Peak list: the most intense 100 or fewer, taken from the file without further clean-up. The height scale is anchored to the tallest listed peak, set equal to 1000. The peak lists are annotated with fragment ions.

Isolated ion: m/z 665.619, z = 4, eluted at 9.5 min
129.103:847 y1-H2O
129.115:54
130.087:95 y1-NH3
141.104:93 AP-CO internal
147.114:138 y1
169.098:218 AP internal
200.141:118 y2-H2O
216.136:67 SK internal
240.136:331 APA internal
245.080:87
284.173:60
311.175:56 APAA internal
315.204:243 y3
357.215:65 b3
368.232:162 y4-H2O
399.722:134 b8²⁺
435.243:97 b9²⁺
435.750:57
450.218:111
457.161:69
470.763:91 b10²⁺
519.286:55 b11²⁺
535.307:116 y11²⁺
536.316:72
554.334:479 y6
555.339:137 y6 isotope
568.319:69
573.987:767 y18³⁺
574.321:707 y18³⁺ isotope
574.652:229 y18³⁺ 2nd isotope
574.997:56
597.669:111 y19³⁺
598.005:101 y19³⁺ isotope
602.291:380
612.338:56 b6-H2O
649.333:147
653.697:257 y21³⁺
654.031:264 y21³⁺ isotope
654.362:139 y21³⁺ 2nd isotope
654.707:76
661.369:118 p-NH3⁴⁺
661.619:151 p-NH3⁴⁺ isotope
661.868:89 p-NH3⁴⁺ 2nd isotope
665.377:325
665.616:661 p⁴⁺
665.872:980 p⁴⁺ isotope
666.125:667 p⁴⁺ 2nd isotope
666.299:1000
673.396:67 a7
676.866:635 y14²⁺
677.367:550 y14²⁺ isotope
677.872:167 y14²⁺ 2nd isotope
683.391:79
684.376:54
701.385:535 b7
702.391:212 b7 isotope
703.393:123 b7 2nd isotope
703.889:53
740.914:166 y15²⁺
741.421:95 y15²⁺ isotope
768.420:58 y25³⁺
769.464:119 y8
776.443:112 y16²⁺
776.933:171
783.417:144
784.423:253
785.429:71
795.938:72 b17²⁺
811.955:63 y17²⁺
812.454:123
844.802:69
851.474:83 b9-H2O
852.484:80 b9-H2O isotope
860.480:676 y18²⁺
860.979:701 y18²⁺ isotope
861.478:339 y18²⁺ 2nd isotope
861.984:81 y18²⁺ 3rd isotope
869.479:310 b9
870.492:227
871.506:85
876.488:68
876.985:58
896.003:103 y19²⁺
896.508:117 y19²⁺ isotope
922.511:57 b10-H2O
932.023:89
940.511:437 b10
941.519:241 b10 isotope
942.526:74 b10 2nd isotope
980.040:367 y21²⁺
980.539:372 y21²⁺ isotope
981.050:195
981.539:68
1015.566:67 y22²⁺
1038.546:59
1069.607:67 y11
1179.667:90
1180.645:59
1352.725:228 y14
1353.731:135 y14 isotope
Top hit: KLDATTAPAAPAAKPADAQTSKPAAPAK, probability 0.99
Elemental formula: C116H195N33O38
Bond coverage: 15 of 27
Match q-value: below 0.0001
Protein: Peptidoglycan-binding protein (C3Y92_17665, A0A4V0YR89)
Neutral mass: 2658.447 Da

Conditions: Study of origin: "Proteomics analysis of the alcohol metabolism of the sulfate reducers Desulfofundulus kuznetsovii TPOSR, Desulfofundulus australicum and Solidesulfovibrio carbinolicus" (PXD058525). Conditions of this sample: material: cells; genotype: wild type; treatment: electron donor: ethanol; dose: 20 mM; medium: sulfate basal medium with cobalt and vitamin B12; time: mid-exponential phase. Cleaved with trypsin. Instrument = Orbitrap Exploris 480; fragmentation = HCD.